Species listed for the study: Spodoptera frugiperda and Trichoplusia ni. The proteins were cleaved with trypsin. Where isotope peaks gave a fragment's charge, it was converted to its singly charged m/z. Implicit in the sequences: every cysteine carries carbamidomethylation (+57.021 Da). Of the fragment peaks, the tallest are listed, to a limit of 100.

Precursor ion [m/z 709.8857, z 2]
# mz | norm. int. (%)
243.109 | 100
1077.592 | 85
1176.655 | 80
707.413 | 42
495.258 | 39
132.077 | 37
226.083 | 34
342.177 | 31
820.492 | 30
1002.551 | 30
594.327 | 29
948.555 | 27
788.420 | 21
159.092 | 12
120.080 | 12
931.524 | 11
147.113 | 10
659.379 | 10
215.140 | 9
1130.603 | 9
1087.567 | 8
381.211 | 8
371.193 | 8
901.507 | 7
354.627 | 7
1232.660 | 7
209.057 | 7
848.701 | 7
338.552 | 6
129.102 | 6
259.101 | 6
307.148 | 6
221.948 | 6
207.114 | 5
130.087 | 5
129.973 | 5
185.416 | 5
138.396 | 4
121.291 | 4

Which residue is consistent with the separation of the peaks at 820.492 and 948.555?
They sit 128.063 apart, and that matches glutamine (Q) (residue mass 128.059).

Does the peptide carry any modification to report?
No, there is none to report.

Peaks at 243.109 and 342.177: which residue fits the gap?
Delta = 99.068; match: valine (V) (residue mass 99.068).

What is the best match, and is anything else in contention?
NQVEQILVNYAK - firm

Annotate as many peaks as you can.
147.113 y1+ +K; 381.211 y3+ +YA; 495.258 y4+ +N; 594.327 y5+ +V; 707.413 y6+ +L; 820.492 y7+ +I; 948.555 y8+ +Q; 1077.592 y9+ +E; 1176.655 y10+ +V; 243.109 b2+ +NQ; 342.177 b3+ +V; 129.102 y1-H2O+; 130.087 y1-NH3+; 931.524 y8-NH3+; 226.083 b2-NH3+; 371.193 internal EQI

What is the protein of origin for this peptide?
RNA polymerase I-specific transcription initiation factor RRN3 isoform X1 (LOC113491782, A0A7E5V905, Trichoplusia ni), residues 32 to 43.

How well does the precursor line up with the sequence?
Using the theoretical m/z of 709.8855, one obtains an error of +0.2 ppm.